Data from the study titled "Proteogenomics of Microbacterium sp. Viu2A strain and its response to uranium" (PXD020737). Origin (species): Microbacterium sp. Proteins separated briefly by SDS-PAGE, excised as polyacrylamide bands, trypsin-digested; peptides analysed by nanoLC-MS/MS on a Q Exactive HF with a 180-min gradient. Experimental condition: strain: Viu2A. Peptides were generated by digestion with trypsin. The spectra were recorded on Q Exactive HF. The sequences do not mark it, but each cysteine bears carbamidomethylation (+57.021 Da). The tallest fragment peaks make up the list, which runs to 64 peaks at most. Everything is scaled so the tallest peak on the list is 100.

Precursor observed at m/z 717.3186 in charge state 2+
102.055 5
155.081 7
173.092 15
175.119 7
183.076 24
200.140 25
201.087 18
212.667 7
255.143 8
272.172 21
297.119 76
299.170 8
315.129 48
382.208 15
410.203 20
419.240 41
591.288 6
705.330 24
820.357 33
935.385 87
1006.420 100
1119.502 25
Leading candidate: EANLADDNGDFPR, probability 99%
Molecular formula: C59H88N18O24
Cleavages seen: 10 of 12
Residues whose order the peaks leave open: E1-A2, G9-D10
Fragment annotation:
1006.420: y9
935.385: y8
297.119: b3-H2O
315.129: b3
419.240: y3
820.357: y7
1119.502: y10
183.076: b2-H2O
705.330: y6
272.172: y2
410.203: b4-H2O
201.087: b2
173.092: a2
299.170: internal-ANL
255.143: y2-NH3
175.119: y1
591.288: y5
102.055: a1